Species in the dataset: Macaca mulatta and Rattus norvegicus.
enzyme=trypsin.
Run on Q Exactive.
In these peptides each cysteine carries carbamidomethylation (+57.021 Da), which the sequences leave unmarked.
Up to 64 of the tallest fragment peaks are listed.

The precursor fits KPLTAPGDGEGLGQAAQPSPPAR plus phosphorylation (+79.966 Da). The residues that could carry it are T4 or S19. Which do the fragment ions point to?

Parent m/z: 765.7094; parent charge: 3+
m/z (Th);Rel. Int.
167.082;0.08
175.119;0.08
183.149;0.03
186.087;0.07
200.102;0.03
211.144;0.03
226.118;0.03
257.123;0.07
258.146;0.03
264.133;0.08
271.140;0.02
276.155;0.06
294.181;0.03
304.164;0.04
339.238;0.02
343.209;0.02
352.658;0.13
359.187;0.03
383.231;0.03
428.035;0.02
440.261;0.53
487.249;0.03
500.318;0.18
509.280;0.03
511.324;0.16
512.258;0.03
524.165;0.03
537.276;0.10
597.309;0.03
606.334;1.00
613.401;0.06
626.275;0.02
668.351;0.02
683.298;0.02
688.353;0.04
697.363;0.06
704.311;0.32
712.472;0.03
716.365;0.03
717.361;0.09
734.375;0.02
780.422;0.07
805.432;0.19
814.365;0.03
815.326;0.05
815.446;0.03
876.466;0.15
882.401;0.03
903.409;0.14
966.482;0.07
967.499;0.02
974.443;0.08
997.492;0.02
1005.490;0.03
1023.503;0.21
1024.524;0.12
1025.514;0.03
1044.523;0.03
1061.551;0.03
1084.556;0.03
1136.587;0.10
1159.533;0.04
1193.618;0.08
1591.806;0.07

S19, not T4, is consistent with b5 at 511.324, y6 at 704.311 and b11 at 1023.503. The residue carrying it is S19: KPLTAPGDGEGLGQAAQPS(+79.97)PPAR.

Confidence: high
Fragment ions:
m/z 606.334: y6-H3PO4
m/z 440.261: y4
m/z 704.311: y6
m/z 1023.503: b11
m/z 805.432: y8-H3PO4
m/z 511.324: b5
m/z 876.466: y9-H3PO4
m/z 903.409: y8
m/z 352.658: y6++
m/z 1136.587: b12
m/z 1193.618: b13
m/z 175.119: y1
m/z 974.443: y9
m/z 186.087: int(GQ)
m/z 1591.806: b17
m/z 966.482: b10
m/z 257.123: int(GQA)
m/z 780.422: b8
m/z 688.353: b15-NH3++
m/z 1159.533: y11
m/z 512.258: b11++
m/z 183.149: int(PL-CO)
m/z 814.365: y7-H2O
m/z 211.144: int(PL)
m/z 200.102: int(QA)
m/z 1061.551: y11-H3PO4
m/z 597.309: b13++
m/z 509.280: y5-H3PO4
m/z 1005.490: b11-H2O
m/z 383.231: int(PLTA)
m/z 226.118: int(QP)
m/z 343.209: y3
m/z 339.238: b3
m/z 271.140: int(QAA)